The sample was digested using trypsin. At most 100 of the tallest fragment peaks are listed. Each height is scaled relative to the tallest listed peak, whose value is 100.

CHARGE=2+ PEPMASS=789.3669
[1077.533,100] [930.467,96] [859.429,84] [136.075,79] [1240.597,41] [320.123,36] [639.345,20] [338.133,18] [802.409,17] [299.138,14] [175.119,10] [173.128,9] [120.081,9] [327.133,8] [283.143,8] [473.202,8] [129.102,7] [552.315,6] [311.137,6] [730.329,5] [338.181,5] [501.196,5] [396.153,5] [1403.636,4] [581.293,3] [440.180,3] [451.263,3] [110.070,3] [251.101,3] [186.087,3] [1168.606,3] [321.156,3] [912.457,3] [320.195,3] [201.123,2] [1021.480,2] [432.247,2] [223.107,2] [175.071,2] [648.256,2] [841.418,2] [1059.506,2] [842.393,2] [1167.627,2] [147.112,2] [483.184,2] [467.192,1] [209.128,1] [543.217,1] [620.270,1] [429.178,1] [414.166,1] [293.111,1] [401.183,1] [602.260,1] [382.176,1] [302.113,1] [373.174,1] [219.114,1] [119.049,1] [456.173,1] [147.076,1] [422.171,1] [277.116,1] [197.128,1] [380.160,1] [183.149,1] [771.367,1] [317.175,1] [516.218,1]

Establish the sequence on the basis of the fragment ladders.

Precursor m/z = 789.3669, charge = 2+, neutral mass = 1576.719 Da.

y series, C-terminal end first, starting from the mass of water plus a proton (19.018):
y1 175.119: +156.101 = R
y2 338.181: +163.062 = Y
y3 451.263: +113.082 = L/I
y4 552.315: +101.052 = T
y5 639.345: +87.030 = S
y6 802.409: +163.064 = Y
y7 859.429: +57.020 = G
y8 930.467: +71.038 = A
y9 1077.533: +147.066 = F
y10 1240.597: +163.064 = Y
Mass difference, last y ion to MH+: 337.13 = a gap (residues unknown)

The b ladder begins at 1.007 (a proton) and is read from the N-terminus:
b2 175.071: +174.064 = tentatively S + S
b3 338.133: +163.062 = Y
b4 501.196: +163.063 = Y
b5 648.256: +147.060 = F

From these steps alone: [gap 174.064]YYFAGYSTLYR. Any L could be I.

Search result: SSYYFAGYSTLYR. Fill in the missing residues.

SS accounts for the 174.064 gap (calc. 174.064).
The peptide's calculated mass is 1576.720 Da.

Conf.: near certain
Ion assignments: y9 1077.533 | y8 930.467 | y7 859.429 | imm(Y) 136.075 | y10 1240.597 | b3-H2O 320.123 | y5 639.345 | b3 338.133 | y6 802.409 | internal-YY-CO 299.138 | y1 175.119 | imm(F) 120.081 | internal-YY 327.133 | internal-YF-CO 283.143 | a4 473.202 | y4 552.315 | internal-YF 311.137 | y2 338.181 | b4 501.196 | internal-SYY-H2O 396.153 | y3 451.263 | internal-SY 251.101 | y2-NH3 321.156 | y8-H2O 912.457 | internal-SY-CO 223.107 | b2 175.071 | b5 648.256 | y7-H2O 841.418 | y7-NH3 842.393 | b4-H2O 483.184 | a5 620.270 | internal-SYY 414.166 | internal-YFA 382.176 | internal-FA 219.114 | a2 147.076